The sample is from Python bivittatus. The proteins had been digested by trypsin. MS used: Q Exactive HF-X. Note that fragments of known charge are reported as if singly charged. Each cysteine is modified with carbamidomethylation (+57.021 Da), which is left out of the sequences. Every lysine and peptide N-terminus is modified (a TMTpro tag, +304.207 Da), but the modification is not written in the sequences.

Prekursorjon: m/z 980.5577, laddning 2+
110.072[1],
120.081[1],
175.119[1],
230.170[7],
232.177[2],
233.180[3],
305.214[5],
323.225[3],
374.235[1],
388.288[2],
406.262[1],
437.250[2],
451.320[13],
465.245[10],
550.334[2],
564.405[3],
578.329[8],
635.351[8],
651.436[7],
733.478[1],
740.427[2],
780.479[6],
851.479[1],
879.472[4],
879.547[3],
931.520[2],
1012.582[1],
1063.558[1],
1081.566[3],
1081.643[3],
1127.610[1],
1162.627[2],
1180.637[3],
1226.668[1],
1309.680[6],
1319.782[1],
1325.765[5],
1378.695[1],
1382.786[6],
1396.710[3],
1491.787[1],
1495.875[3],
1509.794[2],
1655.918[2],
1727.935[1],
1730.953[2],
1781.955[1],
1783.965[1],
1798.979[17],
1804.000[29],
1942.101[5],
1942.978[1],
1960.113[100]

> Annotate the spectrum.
{"imm(F)": 120.081, "whole tag": 305.214, "a1": 437.250, "y1": 451.320, "b1": 465.245, "a2": 550.334, "y2": 564.405, "b2": 578.329, "b3": 635.351, "y3": 651.436, "y4": 780.479, "a5": 851.479, "b5": 879.472, "y5": 879.547, "b7-H2O": 1063.558, "b7": 1081.566, "y7": 1081.643, "b8-H2O": 1162.627, "b8": 1180.637, "b9": 1309.680, "y9": 1325.765, "b10-H2O": 1378.695, "y10": 1382.786, "b10": 1396.710, "b11-H2O": 1491.787, "y11": 1495.875, "b11": 1509.794, "p": 1960.113}

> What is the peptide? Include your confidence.
CLGPFTTVESLK
Certainty: 99%

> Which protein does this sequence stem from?
Synembryn (RIC8A, A0A9F5MRS4), residues 79 to 90.

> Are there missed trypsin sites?
No.

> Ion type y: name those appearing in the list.
y1, y2, y3, y4, y5, y7, y9, y10 and y11.